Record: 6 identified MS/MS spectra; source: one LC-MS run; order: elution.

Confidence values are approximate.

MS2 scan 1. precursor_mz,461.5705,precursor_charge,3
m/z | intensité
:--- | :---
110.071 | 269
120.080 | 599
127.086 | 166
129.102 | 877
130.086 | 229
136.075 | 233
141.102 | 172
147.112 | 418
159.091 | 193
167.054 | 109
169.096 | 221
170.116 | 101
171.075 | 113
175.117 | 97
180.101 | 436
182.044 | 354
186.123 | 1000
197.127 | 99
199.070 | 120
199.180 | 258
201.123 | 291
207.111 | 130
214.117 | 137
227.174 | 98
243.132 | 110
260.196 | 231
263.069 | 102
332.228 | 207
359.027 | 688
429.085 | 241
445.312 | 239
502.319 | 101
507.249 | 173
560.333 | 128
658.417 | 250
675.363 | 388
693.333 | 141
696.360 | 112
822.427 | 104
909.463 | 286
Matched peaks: 147.112 y1 +K, 332.228 y3 +GK, 445.312 y4 +I, 560.333 y5 +D, 675.363 y6 +N[Deamidated], 822.427 y7 +F, 909.463 y8 +S, 214.117 b2 +NV, 129.102 y1-H2O, 130.086 y1-NH3, 186.123 a2, 120.080 imm F
Interpretation: NVLM[Oxidation]SFN[Deamidated]DIGKK - 0.99
Monoisotopic mass: 1381.6912 Da
Explained intensity: 45%
Cleavages seen: 8 of 11
From protein: F-ATPase gamma subunit (MEDL_4040, A0A8S3PYB2)
Stretches of unproven order: N1-V2, L3-M4, G10-K11

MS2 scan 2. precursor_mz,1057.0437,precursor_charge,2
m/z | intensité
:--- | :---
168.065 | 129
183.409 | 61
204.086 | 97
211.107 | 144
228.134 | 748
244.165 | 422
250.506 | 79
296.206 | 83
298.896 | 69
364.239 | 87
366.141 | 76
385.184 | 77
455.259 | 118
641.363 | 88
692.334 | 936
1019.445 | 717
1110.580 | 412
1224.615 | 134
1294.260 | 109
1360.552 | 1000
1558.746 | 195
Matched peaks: 244.165 y2 +PK, 1110.580 y10, 1224.615 y11 +N, 1558.746 y15, 228.134 b2 +VQ, 455.259 b4 +IN, 211.107 b2-NH3
Interpretation: VQINVGGGYNPTTGYFTVPK picked at isotope +1 - 0.90
Monoisotopic mass: 2111.0688 Da
Explained intensity: 38%
Cleavages seen: 6 of 19
From protein: C1QL (MEDL_7142, A0A8S3QDP9)
Stretches of unproven order: V1-Q2, I3-N4, G6-Y9, P11-V18, P19-K20

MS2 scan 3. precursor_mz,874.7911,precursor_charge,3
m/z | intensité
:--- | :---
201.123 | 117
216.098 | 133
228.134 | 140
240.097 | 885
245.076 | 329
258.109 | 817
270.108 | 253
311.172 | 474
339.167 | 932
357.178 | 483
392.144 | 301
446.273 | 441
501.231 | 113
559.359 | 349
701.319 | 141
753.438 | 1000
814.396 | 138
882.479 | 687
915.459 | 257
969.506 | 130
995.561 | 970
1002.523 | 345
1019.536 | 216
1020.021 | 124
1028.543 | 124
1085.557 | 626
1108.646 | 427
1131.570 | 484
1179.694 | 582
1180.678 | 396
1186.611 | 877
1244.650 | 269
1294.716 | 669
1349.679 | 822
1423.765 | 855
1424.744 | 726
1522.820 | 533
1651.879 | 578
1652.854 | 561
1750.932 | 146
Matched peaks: 446.273 y4, 559.359 y5 +L, 753.438 y7 +GH, 882.479 y8 +E, 995.561 y9 +L, 1108.646 y10 +L, 1179.694 y11 +A, 1294.716 y12 +D, 1423.765 y13 +E, 1522.820 y14 +V, 1651.879 y15 +E, 1750.932 y16 +V, 1019.536 y19^2 +TGE, 258.109 b2 +EQ, 357.178 b3 +V, 240.097 b2-H2O, 339.167 b3-H2O, 216.098 int(NT), 228.134 int(QV), 245.076 int(ED)
Interpretation: EQVLNTGEVEVEDALLEGHLGITR picked at isotope +1 - 0.95
Monoisotopic mass: 2620.3344 Da
Explained intensity: 61%
Cleavages seen: 15 of 23
Stretches of unproven order: E1-Q2, L4-N5, T6-E8, G18-H19, G21-R24

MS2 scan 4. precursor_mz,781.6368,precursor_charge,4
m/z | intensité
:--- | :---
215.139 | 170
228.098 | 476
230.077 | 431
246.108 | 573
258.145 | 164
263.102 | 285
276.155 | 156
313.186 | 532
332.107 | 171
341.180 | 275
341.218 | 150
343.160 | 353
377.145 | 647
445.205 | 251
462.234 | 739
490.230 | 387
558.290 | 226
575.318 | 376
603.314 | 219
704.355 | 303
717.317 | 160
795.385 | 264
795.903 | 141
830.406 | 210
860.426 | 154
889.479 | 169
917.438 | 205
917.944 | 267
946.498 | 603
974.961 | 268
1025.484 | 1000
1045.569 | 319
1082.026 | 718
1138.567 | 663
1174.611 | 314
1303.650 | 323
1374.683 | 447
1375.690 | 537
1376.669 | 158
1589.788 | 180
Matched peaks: 276.155 y2 +EK, 462.234 y3 +W, 575.318 y4 +L, 704.355 y5 +E, 889.479 y6 +K[Carbamidomethyl], 946.498 y7 +G, 1045.569 y8 +V, 1174.611 y9 +E, 1303.650 y10 +E, 1374.683 y11 +A, 917.438 y15^2, 974.961 y16^2 +D, 1025.484 y17^2 +T, 1082.026 y18^2 +I, 1138.567 y19^2 +L, 246.108 b3 +SGT, 258.145 y2-H2O, 445.205 y3-NH3, 558.290 y4-NH3, 228.098 b3-H2O, 341.180 b4-H2O, 717.317 b7-H2O, 830.406 b8-H2O, 215.139 int(TI), 230.077 int(DN), 263.102 int(FD), 332.107 int(TDD), 341.218 int(NIL), 343.160 int(DNI), 377.145 int(FDN), 490.230 int(IFDN), 917.944 y15^2 13C, 1375.690 y11 13C
Interpretation: SGTIFDNILITDDESKAEEVGK[Carbamidomethyl]ELWEK - 0.90
Monoisotopic mass: 3122.5296 Da
Explained intensity: 88%
Cleavages seen: 16 of 26
From protein: Calreticulin (MEDL_18512, A0A8S3R7D4)
Stretches of unproven order: S1-T3, I4-I8, D13-K16, E26-K27

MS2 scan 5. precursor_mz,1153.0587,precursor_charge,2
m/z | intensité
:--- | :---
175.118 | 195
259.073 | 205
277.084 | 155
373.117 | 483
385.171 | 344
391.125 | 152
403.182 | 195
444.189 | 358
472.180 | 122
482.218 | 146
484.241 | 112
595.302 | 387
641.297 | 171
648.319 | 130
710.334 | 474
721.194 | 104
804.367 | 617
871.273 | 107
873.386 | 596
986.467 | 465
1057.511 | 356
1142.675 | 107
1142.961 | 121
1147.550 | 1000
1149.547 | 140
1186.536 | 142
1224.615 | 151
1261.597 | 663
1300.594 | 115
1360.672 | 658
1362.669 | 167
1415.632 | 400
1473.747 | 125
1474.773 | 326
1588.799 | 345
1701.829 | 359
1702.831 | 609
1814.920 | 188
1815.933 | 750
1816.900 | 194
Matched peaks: 175.118 y1 +R, 641.297 y5, 804.367 y6 +Y, 1147.550 y9 +PFV, 1261.597 y10 +N, 1360.672 y11 +V, 1473.747 y12 +I, 1701.829 y14 +NN, 1814.920 y15 +I, 277.084 b2 +EM[Oxidation], 391.125 b3 +N, 259.073 b2-H2O, 373.117 b3-H2O, 472.180 b4-H2O, 1702.831 b15-H2O, 1815.933 y15 13C
Interpretation: EM[Oxidation]NVINNIVNPFVYGFFDR picked at isotope +1 - 0.98
Monoisotopic mass: 2303.1045 Da
Explained intensity: 52%
Cleavages seen: 11 of 18
From protein: CCKAR (MEDL_63944, A0A8S3VFB1)
Stretches of unproven order: E1-M2, P11-V13, G15-D18

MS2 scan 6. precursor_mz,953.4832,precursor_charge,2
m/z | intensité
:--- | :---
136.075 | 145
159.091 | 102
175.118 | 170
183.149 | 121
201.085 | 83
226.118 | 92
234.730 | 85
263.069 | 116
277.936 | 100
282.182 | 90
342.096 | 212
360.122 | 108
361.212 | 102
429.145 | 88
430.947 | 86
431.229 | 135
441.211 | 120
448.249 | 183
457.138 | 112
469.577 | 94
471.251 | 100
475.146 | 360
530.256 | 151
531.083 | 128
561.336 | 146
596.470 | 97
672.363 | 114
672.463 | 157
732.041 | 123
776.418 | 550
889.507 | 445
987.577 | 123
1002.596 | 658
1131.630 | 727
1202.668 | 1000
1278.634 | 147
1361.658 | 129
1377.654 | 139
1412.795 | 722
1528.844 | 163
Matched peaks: 175.118 y1 +R, 361.212 y3 +SV, 448.249 y4 +S, 561.336 y5 +L, 776.418 y7 +SQ, 889.507 y8 +L, 1002.596 y9 +L, 1131.630 y10 +E, 1202.668 y11 +A, 1412.795 y13 +PI, 431.229 y4-NH3, 672.363 y6-NH3, 360.122 b3-H2O, 475.146 b4-H2O, 201.085 int(AE), 263.069 int(M[Oxidation]D), 282.182 int(PIA)
Interpretation: ETM[Oxidation]DPIAELLSQLSSVR picked at isotope +1 - 0.99
Monoisotopic mass: 1903.9561 Da
Explained intensity: 67%
Cleavages seen: 10 of 16
From protein: KCMF1 (MEDL_11804, A0A8S3QPZ5)
Stretches of unproven order: E1-D4, P5-I6, S11-Q12, S15-V16

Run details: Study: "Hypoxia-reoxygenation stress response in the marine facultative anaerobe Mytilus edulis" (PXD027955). Sample organism: Mytilus edulis. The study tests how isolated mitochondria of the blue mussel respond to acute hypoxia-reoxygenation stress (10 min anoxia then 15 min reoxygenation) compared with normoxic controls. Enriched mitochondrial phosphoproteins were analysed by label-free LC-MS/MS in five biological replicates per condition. Conditions of this sample: material: digestive gland mitochondria; extract: phosphoprotein enrichment; treatment: normoxic control. Protease for the digest: trypsin. Measurements were performed with Q Exactive as the instrument.